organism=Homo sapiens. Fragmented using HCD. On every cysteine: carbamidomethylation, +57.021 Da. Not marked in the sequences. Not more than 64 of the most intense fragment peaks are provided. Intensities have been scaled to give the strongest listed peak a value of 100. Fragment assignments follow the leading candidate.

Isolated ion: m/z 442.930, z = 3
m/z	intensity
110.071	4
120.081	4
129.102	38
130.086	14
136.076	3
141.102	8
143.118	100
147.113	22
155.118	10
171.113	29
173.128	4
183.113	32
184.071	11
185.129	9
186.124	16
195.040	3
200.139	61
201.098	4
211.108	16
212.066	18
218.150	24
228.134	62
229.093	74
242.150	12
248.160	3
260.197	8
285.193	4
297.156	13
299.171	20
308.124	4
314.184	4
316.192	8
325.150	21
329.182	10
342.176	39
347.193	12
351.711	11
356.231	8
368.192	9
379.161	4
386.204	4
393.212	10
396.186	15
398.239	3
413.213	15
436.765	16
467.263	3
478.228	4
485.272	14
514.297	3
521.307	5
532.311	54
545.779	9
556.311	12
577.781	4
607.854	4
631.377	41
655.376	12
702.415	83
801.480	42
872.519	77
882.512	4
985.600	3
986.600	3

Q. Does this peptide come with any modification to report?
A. The answer is no.

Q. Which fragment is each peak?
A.
147.113: y1
218.150: y2
347.193: y3
532.311: y5
631.377: y6
316.192: y6++
702.415: y7
351.711: y7++
801.480: y8
872.519: y9
436.765: y9++
985.600: y10
228.134: b2
342.176: b3
129.102: y1-H2O
130.086: y1-NH3
329.182: y3-H2O
514.297: y5-H2O
211.108: b2-NH3
325.150: b3-NH3
200.139: a2
314.184: a3
143.118: internal AV-CO
171.113: internal AV
185.129: internal IA
186.124: internal GK
201.098: internal NN-CO
229.093: internal NN
242.150: internal AVA
285.193: internal VGK
299.171: internal NIA
356.231: internal AVGK
386.204: internal GKEA
398.239: internal NIAV
413.213: internal NNIA
986.600: y10 isotope

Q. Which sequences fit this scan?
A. INNIAVAVGKEAK
ID confidence: 0.99

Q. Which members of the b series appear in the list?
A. b2 and b3.

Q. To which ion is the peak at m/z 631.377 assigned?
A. For m/z 631.377, the assignment is y6: the last 6 residues (VGKEAK), charge 1+.

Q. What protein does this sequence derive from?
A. Integral membrane protein GPR180 (GPR180, Q86V85), residues 58 to 70.